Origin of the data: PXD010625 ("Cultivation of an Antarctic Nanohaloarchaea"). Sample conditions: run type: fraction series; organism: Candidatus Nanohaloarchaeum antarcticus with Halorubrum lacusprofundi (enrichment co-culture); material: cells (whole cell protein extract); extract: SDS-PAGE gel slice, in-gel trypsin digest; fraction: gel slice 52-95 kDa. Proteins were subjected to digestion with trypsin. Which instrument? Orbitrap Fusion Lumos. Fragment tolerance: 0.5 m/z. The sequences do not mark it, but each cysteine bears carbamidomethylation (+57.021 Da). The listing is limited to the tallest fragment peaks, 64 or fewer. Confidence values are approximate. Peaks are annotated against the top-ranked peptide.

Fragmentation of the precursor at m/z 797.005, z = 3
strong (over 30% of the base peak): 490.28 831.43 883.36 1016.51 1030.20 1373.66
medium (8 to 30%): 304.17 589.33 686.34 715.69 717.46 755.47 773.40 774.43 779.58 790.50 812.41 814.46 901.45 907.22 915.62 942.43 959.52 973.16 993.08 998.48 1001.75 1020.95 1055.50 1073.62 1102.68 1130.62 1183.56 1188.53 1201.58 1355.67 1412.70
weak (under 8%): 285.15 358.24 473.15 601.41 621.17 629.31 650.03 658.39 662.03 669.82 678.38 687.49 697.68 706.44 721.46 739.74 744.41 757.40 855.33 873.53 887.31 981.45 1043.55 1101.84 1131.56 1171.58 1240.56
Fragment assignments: 304.17 is y2; 490.28 is y4; 589.33 is y5; 601.41 is b14++; 650.03 is y13-H2O++; 715.69 is b17++; 717.46 is y6; 757.40 is y7-NH3; 773.40 is b9; 774.43 is y7; 812.41 is b10-H2O; 814.46 is y8-NH3; 831.43 is y8; 873.53 is a11; 883.36 is b11-H2O; 901.45 is b11; 915.62 is y19++; 959.52 is y9; 973.16 is y20++; 998.48 is b12-H2O or y10-H2O; 1001.75 is y21++; 1016.51 is y10; 1030.20 is y22++; 1043.55 is b24++; 1055.50 is b13-H2O; 1073.62 is y23++ or b13; 1130.62 is y25++; 1171.58 is y12-NH3; 1183.56 is b14-H2O; 1188.53 is y12; 1201.58 is b14; 1240.56 is b15-H2O; 1355.67 is y14-H2O or b16-H2O; 1373.66 is y14
Best hit: EGGSGGDGRGAN[+0.9840]GQGDGQGGQVGEER
Conf.: 80%
Lower-ranked matches: EGGSGGDGRGANGQ[+0.9840]GDGQGGQVGEER (10%)
These differ only in where the modification sits.
Neutral mass: 2387.993 Da